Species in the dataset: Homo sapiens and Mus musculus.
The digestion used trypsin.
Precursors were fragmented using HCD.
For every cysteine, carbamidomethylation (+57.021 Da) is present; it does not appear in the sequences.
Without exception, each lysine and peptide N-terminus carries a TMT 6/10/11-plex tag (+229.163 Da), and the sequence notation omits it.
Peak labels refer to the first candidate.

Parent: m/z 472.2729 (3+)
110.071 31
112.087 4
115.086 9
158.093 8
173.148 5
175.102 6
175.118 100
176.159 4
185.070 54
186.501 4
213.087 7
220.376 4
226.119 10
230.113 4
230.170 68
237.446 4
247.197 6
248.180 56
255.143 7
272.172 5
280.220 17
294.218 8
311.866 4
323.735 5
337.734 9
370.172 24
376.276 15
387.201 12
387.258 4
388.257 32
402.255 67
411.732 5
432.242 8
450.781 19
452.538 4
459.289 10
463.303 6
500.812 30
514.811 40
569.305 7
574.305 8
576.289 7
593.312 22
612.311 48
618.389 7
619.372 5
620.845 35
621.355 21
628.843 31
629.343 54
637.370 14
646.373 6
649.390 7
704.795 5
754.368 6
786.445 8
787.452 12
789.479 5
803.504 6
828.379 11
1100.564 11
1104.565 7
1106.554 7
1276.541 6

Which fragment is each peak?
imm R-NH3 112.087 | y1-NH3 158.093 | y1 175.118 | intact tag 230.170 | b1(2+) 294.218 | b2(2+) 337.734 | y3-NH3 370.172 | y3 387.201 | b3(2+) 402.255 | b4(2+) 450.781 | b5(2+) 514.811 | y5 612.311 | b7(2+) 620.845 | b3 803.504 | y7 828.379

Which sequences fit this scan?
  KSEPQPDR, 95%

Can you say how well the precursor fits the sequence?
With a calculated m/z of 472.2733, the error comes to -0.9 ppm.

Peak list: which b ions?
b1, b2, b3, b4, b5 and b7.

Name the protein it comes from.
Proliferation marker protein Ki-67 (Mki67, E9PVX6, Mus musculus), residues 249 to 256.